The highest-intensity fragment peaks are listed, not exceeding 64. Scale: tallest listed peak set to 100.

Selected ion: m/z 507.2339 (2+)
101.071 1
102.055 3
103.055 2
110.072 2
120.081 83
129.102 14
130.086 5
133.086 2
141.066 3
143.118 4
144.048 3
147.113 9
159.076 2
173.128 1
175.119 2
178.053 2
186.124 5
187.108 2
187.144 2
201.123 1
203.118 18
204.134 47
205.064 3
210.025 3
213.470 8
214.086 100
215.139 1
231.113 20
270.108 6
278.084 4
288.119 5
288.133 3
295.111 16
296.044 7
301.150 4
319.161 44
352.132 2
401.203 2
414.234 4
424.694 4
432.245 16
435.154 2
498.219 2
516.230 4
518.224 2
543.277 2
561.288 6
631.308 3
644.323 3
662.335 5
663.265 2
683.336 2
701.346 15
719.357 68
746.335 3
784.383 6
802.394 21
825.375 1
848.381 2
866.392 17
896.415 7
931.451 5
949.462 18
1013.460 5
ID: FM[+15.9949]GTELN[+0.9840]GK
Confidence: 99%
Theoretical neutral mass: 1012.4535 Da; Intensity explained: 68%; Backbone bonds with an ion: 8 of 8; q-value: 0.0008; Protein's organism: Homo sapiens
Explained peaks:
147.113	y1
204.134	y2
319.161	y3
432.245	y4
561.288	y5
662.335	y6
719.357	y7
866.392	y8
295.111	b2
352.132	b3
129.102	y1-H2O
130.086	y1-NH3
186.124	y2-H2O
187.108	y2-NH3
301.150	y3-H2O
414.234	y4-H2O
543.277	y5-H2O
644.323	y6-H2O
701.346	y7-H2O
802.394	y8-CH4SO
848.381	y8-H2O
424.694	y8-H2O²⁺
231.113	b2-CH4SO
288.133	b3-CH4SO
518.224	b5-CH4SO
631.308	b6-CH4SO
746.335	b7-CH4SO
1013.460	precursor
141.066	int(GT-H2O)
159.076	int(GT)
205.064	int(M[+15.9949]G)
270.108	int(GTE-H2O)
288.119	int(GTE)
401.203	int(GTEL)
435.154	int(M[+15.9949]GTE)
102.055	imm. E
120.081	imm. F

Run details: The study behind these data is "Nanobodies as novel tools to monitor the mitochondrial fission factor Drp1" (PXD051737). The origin of the sample is Homo sapiens. Recorded for this sample: strain: U2OS; material: cell lysate pull-down (bound fraction); extract: nanotrap immunoprecipitation. Enzyme used for proteolysis: trypsin. Acquisition was done on Q Exactive HF. Processing: isotope clusters collapsed and converted to charge 1; other peaks left as measured.